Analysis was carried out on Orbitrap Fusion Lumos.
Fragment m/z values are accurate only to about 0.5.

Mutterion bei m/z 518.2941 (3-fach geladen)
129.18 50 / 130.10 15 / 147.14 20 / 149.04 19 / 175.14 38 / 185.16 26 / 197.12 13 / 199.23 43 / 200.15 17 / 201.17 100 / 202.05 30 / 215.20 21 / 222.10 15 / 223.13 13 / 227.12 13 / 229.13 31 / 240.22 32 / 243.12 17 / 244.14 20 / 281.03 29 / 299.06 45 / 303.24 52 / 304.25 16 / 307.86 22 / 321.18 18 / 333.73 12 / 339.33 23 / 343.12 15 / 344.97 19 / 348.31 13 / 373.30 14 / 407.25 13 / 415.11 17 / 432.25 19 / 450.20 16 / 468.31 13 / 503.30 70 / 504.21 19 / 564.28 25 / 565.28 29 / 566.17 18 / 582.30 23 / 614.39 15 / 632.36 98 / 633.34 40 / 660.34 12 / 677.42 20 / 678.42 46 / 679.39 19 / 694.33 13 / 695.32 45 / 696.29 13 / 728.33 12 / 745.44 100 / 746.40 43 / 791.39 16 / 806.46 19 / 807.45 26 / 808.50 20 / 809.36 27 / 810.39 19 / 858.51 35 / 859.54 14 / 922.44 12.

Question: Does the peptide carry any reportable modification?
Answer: Yes, it is modified: ammonia loss on the N-terminus.

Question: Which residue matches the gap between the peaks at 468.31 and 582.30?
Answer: The residue mass of asparagine (N) is 114.04, which matches the gap of 113.99.

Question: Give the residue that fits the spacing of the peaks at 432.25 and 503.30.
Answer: The two peaks differ by 71.05; this matches alanine (A), residue mass 71.04.

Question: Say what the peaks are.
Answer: 175.14 y1, 303.24 y2, 432.25 y3, 503.30 y4, 632.36 y5, 745.44 y6, 373.30 y6++, 858.51 y7, 240.22 b2, 468.31 b4, 582.30 b5, 695.32 b6, 348.31 b6++, 222.10 b2-H2O, 321.18 b3-H2O, 564.28 b5-H2O, 565.28 b5-NH3, 677.42 b6-H2O, 339.33 b6-H2O++ or b3, 504.21 y4 isotope, 633.34 y5 isotope, 696.29 b6 isotope, 746.40 y6 isotope, 859.54 y7 isotope

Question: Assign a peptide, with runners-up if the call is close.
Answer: [Ammonia-loss]-QKVENLLLEAEKR
Est. probability: 99%

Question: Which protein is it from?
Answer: Rho-associated protein kinase 2 (Rock2, P70336), residues 748 to 760.

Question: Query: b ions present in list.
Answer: b2, b4, b5 and b6.

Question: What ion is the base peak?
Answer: Peak m/z 745.44 -> y6: the last 6 residues (LEAEKR), charge 1+.

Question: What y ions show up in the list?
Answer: y1, y2, y3, y4, y5, y6 and y7.